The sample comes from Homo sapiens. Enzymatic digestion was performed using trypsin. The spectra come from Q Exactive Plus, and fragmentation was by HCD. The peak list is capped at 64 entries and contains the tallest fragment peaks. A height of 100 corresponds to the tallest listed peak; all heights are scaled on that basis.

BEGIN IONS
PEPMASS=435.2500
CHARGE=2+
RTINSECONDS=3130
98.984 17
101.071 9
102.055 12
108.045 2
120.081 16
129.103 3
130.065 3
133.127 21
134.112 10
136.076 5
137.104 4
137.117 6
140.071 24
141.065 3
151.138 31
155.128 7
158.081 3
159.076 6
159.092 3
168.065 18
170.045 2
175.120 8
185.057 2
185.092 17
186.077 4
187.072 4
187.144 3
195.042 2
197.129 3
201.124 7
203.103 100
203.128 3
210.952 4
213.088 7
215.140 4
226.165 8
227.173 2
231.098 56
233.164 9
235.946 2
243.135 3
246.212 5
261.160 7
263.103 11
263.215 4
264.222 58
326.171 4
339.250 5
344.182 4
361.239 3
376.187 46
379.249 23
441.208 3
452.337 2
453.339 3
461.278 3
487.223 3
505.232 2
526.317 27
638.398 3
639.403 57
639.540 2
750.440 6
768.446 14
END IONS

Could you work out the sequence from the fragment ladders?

The precursor has m/z 435.2500 and charge 2+, which gives a neutral mass of 868.485 Da.

y series (read from the C-terminus; start 19.018, water plus a proton):
y1 151.138: +132.120 = K(+4.03)
y2 264.222: +113.084 = L/I
y3 379.249: +115.027 = D
y4 526.317: +147.068 = F
y5 639.403: +113.086 = L/I
y6 768.446: +129.043 = E
Subtract the last y ion from the whole peptide (MH+): 101.05 = T

b ladder as read from the N-terminus, with a proton (1.007) as the base:
b2 231.098: +230.091 = a gap that may be E + T, or M + V (this step gives no order)
b3 344.182: +113.084 = L/I

The spectrum is assigned to TELFDLK(+4), calculated mass 868.484 Da. Note that the steps do not separate L from I.

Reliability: 0.99
Peak identities:
| m/z | ion |
|---|---|
| 102.055 | E immonium |
| 120.081 | F immonium |
| 133.127 | y1-H2O |
| 134.112 | y1-NH3 |
| 151.138 | y1 |
| 203.103 | a2 |
| 213.088 | b2-H2O |
| 215.140 | EL-CO internal |
| 231.098 | b2 |
| 233.164 | LF-CO internal |
| 243.135 | EL internal |
| 246.212 | y2-H2O |
| 261.160 | LF internal |
| 263.103 | FD internal |
| 264.222 | y2 |
| 326.171 | b3-H2O |
| 344.182 | b3 |
| 361.239 | y3-H2O |
| 376.187 | LFD internal |
| 379.249 | y3 |
| 505.232 | ELFD internal |
| 526.317 | y4 |
| 639.403 | y5 |
| 750.440 | y6-H2O |
| 768.446 | y6 |